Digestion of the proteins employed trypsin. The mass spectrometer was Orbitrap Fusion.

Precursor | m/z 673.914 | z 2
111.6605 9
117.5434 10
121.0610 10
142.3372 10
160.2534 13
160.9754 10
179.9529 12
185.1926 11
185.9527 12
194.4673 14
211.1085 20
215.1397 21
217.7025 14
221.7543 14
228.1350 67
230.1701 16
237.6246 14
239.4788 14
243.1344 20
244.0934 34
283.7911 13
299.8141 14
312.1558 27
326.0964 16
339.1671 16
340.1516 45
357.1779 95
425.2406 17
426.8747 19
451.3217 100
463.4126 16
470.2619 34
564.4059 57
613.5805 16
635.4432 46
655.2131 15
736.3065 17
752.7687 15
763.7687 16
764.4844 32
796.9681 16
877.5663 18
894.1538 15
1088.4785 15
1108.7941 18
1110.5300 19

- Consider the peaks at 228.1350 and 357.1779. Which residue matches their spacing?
  The observed gap, 129.0429, agrees with the residue mass of glutamate (E), 129.0426.

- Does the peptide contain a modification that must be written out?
  Yes. Reportable: a TMTpro tag on K9.

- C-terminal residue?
  That is lysine (K).

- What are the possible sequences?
  LNELLEAIK[TMTpro]
Confidence in the match: 99%

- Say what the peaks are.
  b2-17	211.11
int(EL-28)	215.14
b2	228.14
int(EL)	243.13
int(NE)	244.09
b3-18	339.17
b3-17	340.15
b3	357.18
y1	451.32
b4	470.26
y2	564.41
y3	635.44
y4	764.48
y5	877.57

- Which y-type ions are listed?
  y1, y2, y3, y4 and y5.

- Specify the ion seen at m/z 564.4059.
  m/z: 564.4059 | Ion: y2 | Description: the last 2 residues (IK), charge 1+

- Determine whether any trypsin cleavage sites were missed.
  Missed sites: 0.